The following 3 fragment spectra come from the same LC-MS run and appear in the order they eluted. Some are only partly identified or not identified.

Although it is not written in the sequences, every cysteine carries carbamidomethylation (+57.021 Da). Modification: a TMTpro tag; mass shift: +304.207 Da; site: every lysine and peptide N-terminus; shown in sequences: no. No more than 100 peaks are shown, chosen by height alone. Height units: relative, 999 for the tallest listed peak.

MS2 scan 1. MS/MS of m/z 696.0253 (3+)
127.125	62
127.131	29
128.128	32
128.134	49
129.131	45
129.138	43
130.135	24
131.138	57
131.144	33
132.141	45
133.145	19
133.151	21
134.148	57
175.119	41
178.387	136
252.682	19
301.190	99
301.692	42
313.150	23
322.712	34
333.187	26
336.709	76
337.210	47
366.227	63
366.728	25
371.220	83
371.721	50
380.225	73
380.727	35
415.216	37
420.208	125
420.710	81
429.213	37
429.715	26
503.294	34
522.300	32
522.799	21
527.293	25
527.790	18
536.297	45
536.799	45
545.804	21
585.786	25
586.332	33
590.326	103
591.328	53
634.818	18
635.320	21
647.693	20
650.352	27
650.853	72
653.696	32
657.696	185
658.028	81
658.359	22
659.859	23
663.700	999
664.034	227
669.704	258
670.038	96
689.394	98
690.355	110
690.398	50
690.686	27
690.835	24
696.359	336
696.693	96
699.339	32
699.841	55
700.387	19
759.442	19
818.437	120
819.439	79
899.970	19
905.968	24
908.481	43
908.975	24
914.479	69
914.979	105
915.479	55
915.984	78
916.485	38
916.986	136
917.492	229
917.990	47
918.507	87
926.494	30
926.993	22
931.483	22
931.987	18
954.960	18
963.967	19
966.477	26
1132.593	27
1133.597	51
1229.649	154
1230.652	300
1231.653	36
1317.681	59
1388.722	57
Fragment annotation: {"127.125": "reporter ion", "127.131": "reporter ion", "128.128": "reporter ion", "128.134": "reporter ion", "129.131": "reporter ion", "129.138": "reporter ion", "130.135": "reporter ion", "131.138": "reporter ion", "131.144": "reporter ion", "132.141": "reporter ion", "133.145": "reporter ion", "133.151": "reporter ion", "134.148": "reporter ion", "175.119": "y(1)", "301.190": "b(3)-H3PO4++", "301.692": "b(3)-H3PO4++ isotope", "313.150": "int. PSQ", "333.187": "y(3)", "336.709": "b(4)-H3PO4++", "337.210": "b(4)-H3PO4++ isotope", "380.225": "b(5)-H3PO4++", "380.727": "b(5)-H3PO4++ isotope", "415.216": "int. VEVS", "420.208": "b(5)-H2O++", "420.710": "b(5)-H2O++ isotope", "429.213": "b(5)++", "429.715": "b(5)++ isotope", "503.294": "y(5)", "536.297": "b(8)-H3PO4++", "536.799": "b(8)-H3PO4++ isotope", "590.326": "y(6)", "591.328": "y(6) isotope", "634.818": "b(9)++", "635.320": "b(9)++ isotope", "650.352": "b(10)-H3PO4++", "689.394": "y(7)", "690.355": "prec-NH3+++", "690.398": "y(7) isotope", "690.686": "prec-NH3+++ isotope", "759.442": "b(5)-H3PO4", "818.437": "y(8)", "819.439": "y(8) isotope", "1132.593": "y(11)", "1229.649": "y(12)"}
Proposed peptide: RAS[+79.9663]ASPSQVEVSAVASR (0.98)
Theoretical neutral mass: 2085.0540 Da; Bonds covered: 8 of 16; From protein: Solute carrier organic anion transporter family member 4C1 (Slco4c1, Q8BGD4); Position in protein: 22-38; Neutral mass: 2085.054 Da; Stretches of unproven order: R1-S5, S7-V9, A13-V14, A15-S16

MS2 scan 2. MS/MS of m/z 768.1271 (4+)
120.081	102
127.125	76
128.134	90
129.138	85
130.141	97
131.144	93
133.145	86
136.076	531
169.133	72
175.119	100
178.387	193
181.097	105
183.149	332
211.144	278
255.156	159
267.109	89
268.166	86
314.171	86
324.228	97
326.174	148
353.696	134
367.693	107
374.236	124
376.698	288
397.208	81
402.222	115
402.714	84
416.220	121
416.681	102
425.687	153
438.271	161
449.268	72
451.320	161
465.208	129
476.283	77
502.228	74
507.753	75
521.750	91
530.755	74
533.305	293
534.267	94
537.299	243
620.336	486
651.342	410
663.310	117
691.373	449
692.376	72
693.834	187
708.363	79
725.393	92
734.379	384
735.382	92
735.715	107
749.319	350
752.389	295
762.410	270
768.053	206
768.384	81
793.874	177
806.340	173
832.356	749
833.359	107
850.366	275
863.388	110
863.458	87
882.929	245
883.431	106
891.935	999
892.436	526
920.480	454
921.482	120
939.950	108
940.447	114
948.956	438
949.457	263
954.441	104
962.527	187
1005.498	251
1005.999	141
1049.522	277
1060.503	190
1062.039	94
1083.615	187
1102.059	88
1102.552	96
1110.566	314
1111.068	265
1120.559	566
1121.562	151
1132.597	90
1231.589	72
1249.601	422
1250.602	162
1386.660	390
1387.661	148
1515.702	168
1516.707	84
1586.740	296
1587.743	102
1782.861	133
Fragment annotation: {"127.125": "reporter ion", "128.134": "reporter ion", "129.138": "reporter ion", "130.141": "reporter ion", "131.144": "reporter ion", "133.145": "reporter ion", "136.076": "immonium Y", "175.119": "y(1)", "183.149": "int. PL-CO", "211.144": "int. PL", "267.109": "int. EH", "268.166": "int. PVA", "324.228": "int. PLL", "397.208": "int. PVAE", "438.271": "int. PLLN", "476.283": "y(4)", "533.305": "y(5)", "534.267": "int. PVAEH", "537.299": "b(2)-H3PO4", "620.336": "y(6)", "651.342": "b(3)-H3PO4", "663.310": "int. PVAEHE", "691.373": "y(7)", "692.376": "y(7) isotope", "693.834": "y(14)++", "708.363": "y(21)+++", "749.319": "b(3)", "752.389": "b(4)-H3PO4", "762.410": "y(8)", "793.874": "y(16)++", "832.356": "b(4)-H2O", "833.359": "b(4)-H2O isotope", "850.366": "b(4)", "863.458": "y(9)", "882.929": "y(18)-H2O++", "883.431": "y(18)-H2O++ isotope", "891.935": "y(18)++", "892.436": "y(18)++ isotope", "920.480": "y(10)", "921.482": "y(10) isotope", "939.950": "y(19)-H2O++", "940.447": "y(19)-H2O++ isotope", "948.956": "y(19)++", "949.457": "y(19)++ isotope", "962.527": "b(6)-H3PO4", "1005.498": "y(20)++", "1005.999": "y(20)++ isotope", "1049.522": "y(11)", "1060.503": "b(6)", "1062.039": "y(21)++", "1102.059": "y(22)-NH3++", "1102.552": "y(22)-NH3++ isotope", "1110.566": "y(22)++", "1111.068": "y(22)++ isotope", "1120.559": "y(12)", "1121.562": "y(12) isotope", "1231.589": "y(13)-H2O", "1249.601": "y(13)", "1250.602": "y(13) isotope", "1386.660": "y(14)", "1387.661": "y(14) isotope", "1515.702": "y(15)", "1516.707": "y(15) isotope", "1586.740": "y(16)", "1587.743": "y(16) isotope", "1782.861": "y(18)"}
Proposed peptide: S[+79.9663]YNTPLLNPVAEHEAEGTAASGTSIR (0.99)
Theoretical neutral mass: 3068.4777 Da; Bonds covered: 20 of 25; From protein: Proline-rich protein 5 (Prr5, Q812A5); Position in protein: 255-280; Neutral mass: 3068.479 Da; Stretches of unproven order: S1-N3, P9-V10, T23-I25

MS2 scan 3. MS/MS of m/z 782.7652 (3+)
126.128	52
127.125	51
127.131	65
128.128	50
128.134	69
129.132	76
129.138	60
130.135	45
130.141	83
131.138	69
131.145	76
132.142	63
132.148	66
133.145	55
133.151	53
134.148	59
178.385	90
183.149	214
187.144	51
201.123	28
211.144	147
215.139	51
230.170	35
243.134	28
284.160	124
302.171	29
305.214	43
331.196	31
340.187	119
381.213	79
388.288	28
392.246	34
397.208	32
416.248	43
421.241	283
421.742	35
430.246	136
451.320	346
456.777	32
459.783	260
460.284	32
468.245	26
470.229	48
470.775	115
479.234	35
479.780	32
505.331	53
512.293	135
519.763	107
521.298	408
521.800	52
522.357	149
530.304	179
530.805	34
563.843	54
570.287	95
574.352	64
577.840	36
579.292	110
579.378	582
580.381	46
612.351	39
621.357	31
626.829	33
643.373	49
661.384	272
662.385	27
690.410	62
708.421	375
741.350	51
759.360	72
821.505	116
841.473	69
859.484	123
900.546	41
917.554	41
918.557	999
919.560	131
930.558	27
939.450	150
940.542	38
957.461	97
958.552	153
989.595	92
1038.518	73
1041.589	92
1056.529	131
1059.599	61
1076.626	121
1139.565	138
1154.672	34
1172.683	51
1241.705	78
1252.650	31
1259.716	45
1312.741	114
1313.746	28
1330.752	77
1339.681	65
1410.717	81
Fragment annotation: {"126.128": "reporter ion", "127.125": "reporter ion", "127.131": "reporter ion", "128.128": "reporter ion", "128.134": "reporter ion", "129.132": "reporter ion", "129.138": "reporter ion", "130.135": "reporter ion", "130.141": "reporter ion", "131.138": "reporter ion", "131.145": "reporter ion", "132.142": "reporter ion", "132.148": "reporter ion", "133.145": "reporter ion", "133.151": "reporter ion", "134.148": "reporter ion", "183.149": "int. PL-CO", "187.144": "int. TL-CO", "201.123": "int. TV", "211.144": "int. PL", "215.139": "int. TL", "243.134": "int. LE", "284.160": "int. TVT-H2O", "302.171": "int. TVT", "305.214": "whole tag", "340.187": "int. PLE", "392.246": "b(1)", "397.208": "int. PLEG", "451.320": "y(1)", "459.783": "y(6)++", "460.284": "y(6)++ isotope", "468.245": "int. PLEGA", "505.331": "b(2)", "522.357": "y(2)", "530.304": "y(8)-NH3++", "530.805": "y(8)-NH3++ isotope", "574.352": "b(3)-H3PO4", "579.378": "y(3)", "580.381": "y(3) isotope", "661.384": "b(4)-H3PO4", "662.385": "b(4)-H3PO4 isotope", "690.410": "y(4)-H2O", "708.421": "y(4)", "741.350": "b(4)-H2O", "759.360": "b(4)", "821.505": "y(5)", "859.484": "b(6)-H3PO4", "900.546": "y(6)-H2O", "918.557": "y(6)", "919.560": "y(6) isotope", "939.450": "b(6)-H2O", "957.461": "b(6)", "958.552": "b(7)-H3PO4", "989.595": "y(7)", "1038.518": "b(7)-H2O", "1056.529": "b(7)", "1059.599": "b(8)-H3PO4", "1076.626": "y(8)", "1139.565": "b(8)-H2O", "1172.683": "b(9)-H3PO4", "1252.650": "b(9)-H2O", "1259.716": "b(10)-H3PO4", "1330.752": "b(11)-H3PO4", "1339.681": "b(10)-H2O", "1410.717": "b(11)-H2O"}
Proposed peptide: SLS[+79.9663]SPTVTLSAPLEGAK (0.50) or SLSS[+79.9663]PTVTLSAPLEGAK (0.50)
From protein: E3 ubiquitin-protein ligase NEDD4-like (Nedd4l, Q8CFI0); Position in protein: 475-491; Neutral mass: 2345.274 Da

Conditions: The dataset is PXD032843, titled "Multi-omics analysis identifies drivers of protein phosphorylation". The sample was taken from Mus musculus. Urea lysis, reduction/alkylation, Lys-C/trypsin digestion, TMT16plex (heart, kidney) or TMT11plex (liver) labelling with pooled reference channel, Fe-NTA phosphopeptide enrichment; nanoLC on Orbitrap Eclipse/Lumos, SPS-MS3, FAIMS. Sample details: strain: Collaborative Cross strains (mixed in multiplex); material: kidney; treatment: fasted 6 hours; extract: Fe-NTA phosphopeptide enrichment; multiplexed samples: male and female mice of 58 Collaborative Cross strains plus pooled reference. Digest: trypsin. Dissociation method: HCD.